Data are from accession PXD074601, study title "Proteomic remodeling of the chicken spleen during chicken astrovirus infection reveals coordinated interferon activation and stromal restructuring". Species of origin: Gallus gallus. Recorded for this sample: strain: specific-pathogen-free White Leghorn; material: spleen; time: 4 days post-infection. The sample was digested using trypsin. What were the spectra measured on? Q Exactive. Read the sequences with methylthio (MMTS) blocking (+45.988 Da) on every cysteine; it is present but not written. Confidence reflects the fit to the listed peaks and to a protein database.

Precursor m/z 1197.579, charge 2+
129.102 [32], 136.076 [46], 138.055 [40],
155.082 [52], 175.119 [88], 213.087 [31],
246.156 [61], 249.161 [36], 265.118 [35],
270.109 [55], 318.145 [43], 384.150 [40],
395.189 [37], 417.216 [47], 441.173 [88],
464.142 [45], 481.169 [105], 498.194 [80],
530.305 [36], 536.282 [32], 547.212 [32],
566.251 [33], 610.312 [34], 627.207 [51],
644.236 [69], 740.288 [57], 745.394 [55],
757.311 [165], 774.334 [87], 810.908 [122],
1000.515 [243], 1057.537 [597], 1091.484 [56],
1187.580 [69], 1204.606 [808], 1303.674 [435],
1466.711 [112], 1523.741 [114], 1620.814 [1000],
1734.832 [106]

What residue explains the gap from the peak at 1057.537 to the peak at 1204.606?
Observed 147.069, residue mass 147.068, matched to phenylalanine (F).

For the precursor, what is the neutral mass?
Neutral mass = 2 × (m/z − 1.00728) = 2393.143 Da.

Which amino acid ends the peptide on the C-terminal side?
That is arginine (R).

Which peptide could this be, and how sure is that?
IYGPDNNPGYVFGPSANTGQVAR
Chance of being right: 99%

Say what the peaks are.
136.076	imm Y
155.082	int GP
175.119	y_1
213.087	int PD
246.156	y_2
249.161	a_2
270.109	int GPD
318.145	int YGP
384.150	int GPDN
417.216	int PGYV
441.173	int PDNN
530.305	y_5
745.394	y_7
757.311	b_7-NH3
774.334	b_7
810.908	y_16^2
1000.515	y_10
1057.537	y_11
1091.484	b_10
1187.580	y_12-NH3
1204.606	y_12
1303.674	y_13
1620.814	y_16

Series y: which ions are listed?
y1, y2, y5, y7, y10, y11, y12, y13 and y16.

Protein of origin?
Collagen alpha-1(XVIII) chain (COL18A1, A0A8V0YMR4), residues 461 to 483; it is shared, with other genes numbering 1.